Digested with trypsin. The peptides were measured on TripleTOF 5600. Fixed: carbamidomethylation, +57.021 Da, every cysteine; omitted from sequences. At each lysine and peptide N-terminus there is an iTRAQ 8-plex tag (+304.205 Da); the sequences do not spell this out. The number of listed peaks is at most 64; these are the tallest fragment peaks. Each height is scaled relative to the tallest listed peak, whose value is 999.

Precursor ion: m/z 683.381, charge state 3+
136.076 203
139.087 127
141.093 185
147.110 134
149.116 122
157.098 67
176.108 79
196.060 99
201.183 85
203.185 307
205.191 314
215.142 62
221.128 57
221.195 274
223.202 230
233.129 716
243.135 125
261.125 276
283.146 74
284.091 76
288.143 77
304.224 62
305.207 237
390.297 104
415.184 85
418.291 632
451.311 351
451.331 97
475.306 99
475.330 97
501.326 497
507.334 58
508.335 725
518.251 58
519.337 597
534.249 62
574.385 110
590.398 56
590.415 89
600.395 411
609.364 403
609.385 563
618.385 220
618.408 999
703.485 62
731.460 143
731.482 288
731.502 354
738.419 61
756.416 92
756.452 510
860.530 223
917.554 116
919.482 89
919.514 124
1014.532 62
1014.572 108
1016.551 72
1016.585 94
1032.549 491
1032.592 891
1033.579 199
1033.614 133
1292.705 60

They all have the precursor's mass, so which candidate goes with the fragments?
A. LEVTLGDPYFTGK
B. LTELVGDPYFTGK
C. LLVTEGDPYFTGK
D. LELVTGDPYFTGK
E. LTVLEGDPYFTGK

E: LTVLEGDPYFTGK. A count of matched b and y ions gives 11 for A, 12 for B, 12 for C, 11 for D and 14 for E.

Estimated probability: 0.99
Annotated peaks: imm. Y (136.08) | a1 (390.30) | b1 (418.29) | y1 (451.31) | b2-H2O (501.33) | y2 (508.34) | b2 (519.34) | a3 (590.42) | b3-H2O (600.40) | y3 (609.39) | b3 (618.41) | b4 (731.50) | y11-H2O++ (756.42) | y4 (756.45) | b5 (860.53) | b6 (917.55) | y5 (919.51) | b7-H2O (1014.57) | y6 (1016.59) | b7 (1032.59) | b9 (1292.71)